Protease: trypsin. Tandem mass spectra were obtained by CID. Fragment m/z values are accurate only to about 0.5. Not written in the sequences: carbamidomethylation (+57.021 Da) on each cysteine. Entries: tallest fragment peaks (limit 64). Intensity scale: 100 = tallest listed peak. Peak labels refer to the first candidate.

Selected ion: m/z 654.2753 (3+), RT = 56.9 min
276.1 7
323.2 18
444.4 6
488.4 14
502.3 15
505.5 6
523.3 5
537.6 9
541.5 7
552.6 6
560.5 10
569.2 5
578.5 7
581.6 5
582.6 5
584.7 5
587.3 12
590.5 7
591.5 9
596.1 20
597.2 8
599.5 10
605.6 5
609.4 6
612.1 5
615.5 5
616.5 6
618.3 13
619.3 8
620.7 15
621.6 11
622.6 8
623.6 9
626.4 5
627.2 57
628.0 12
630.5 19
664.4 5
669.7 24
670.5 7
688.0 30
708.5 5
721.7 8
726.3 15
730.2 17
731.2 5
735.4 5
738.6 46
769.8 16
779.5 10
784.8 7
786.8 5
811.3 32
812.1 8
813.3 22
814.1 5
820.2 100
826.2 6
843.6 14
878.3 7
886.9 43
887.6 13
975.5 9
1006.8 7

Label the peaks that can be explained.
y2 +TR	276.1
y4 +PE	502.3
y7 +RDN	887.6
y7^2	444.4
y10^2 +WAD	630.5
y11^2 +D	688.0
y12^2 +T	738.6
y13^2 +Y	820.2
y14^3 +M(+15.99)	596.1
b2 +(+27.99)-FM(+15.99)	323.2
b4 +YT	587.3
b11^2	730.2
b13^2 +PE	843.6
y9^2 or b8^2	537.6

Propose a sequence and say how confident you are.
{"(+27.99)-FM(+15.99)YTDWADRDNPETR": 0.85, "something else": 0.15}

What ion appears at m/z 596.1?
Peak m/z 596.1 -> y14^3: the last 14 residues (MYTDWADRDNPETR), charge 3+.

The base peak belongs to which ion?
The peak at m/z 820.2 is the ion y13^2, which here means the last 13 residues (YTDWADRDNPETR), charge 2+.